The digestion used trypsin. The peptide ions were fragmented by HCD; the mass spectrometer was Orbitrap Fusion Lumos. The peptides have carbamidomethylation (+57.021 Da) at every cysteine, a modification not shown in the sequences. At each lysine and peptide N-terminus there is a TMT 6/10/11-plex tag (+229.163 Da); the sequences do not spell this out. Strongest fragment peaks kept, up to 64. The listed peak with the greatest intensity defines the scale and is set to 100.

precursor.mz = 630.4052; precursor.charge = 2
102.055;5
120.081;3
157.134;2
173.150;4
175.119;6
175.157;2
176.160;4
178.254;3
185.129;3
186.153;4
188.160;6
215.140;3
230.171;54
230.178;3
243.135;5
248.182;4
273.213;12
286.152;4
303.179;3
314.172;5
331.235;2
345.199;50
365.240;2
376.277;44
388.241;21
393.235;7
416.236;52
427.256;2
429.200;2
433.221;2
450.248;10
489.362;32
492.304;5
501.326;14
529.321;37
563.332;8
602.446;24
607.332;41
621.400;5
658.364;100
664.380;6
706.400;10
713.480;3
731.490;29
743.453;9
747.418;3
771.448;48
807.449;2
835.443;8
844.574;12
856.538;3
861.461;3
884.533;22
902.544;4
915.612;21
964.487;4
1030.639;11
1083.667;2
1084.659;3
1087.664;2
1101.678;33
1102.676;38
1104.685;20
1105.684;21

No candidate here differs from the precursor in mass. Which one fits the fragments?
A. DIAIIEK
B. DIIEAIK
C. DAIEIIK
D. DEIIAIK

Final answer: C, DAIEIIK. The number of matched b and y ions is 6 for A, 6 for B, 12 for C and 6 for D.

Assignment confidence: 99%
Interpreted peaks: 102.06 is imm E | 157.13 is internal-AI-CO | 185.13 is internal-AI | 215.14 is internal-IE-CO | 230.17 is whole tag | 243.14 is internal-IE | 314.17 is internal-AIE | 345.20 is b1 | 376.28 is y1 | 388.24 is a2 | 416.24 is b2 | 427.26 is internal-AIEI | 489.36 is y2 | 501.33 is a3 | 529.32 is b3 | 602.45 is y3 | 621.40 is precursor-H2O^2+ | 658.36 is b4 | 713.48 is y4-H2O | 731.49 is y4 | 743.45 is a5 | 771.45 is b5 | 844.57 is y5 | 856.54 is a6 | 884.53 is b6 | 915.61 is y6